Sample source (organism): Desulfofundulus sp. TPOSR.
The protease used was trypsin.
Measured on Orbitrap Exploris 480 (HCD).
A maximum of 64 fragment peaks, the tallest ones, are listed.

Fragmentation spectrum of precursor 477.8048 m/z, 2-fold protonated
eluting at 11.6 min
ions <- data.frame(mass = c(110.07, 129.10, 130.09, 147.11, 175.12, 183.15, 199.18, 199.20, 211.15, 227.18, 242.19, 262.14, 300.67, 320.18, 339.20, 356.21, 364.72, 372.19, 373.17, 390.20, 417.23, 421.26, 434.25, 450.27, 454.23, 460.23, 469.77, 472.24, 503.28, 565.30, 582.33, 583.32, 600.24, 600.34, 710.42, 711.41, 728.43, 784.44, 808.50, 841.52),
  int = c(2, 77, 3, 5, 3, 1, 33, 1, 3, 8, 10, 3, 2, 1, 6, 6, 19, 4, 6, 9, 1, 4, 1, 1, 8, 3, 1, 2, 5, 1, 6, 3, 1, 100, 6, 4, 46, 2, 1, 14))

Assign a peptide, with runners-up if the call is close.
ILKPIQDK [very strong, 99%]

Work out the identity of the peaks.
129.10 = y(1)-H2O, 130.09 = y(1)-NH3, 147.11 = y(1), 183.15 = int(PI-CO), 199.18 = a(2), 211.15 = int(PI), 227.18 = b(2), 242.19 = int(LK), 262.14 = y(2), 300.67 = y(5)^2, 339.20 = int(PIQ), 356.21 = y(6)-NH3^2, 364.72 = y(6)^2, 372.19 = y(3)-H2O, 373.17 = y(3)-NH3, 390.20 = y(3), 421.26 = y(7)^2, 454.23 = int(PIQD), 503.28 = y(4), 582.33 = y(5)-H2O, 600.34 = y(5), 710.42 = y(6)-H2O, 728.43 = y(6), 841.52 = y(7)

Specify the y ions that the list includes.
y1, y2, y3, y4, y5, y6 and y7.

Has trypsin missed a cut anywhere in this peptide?
It has none.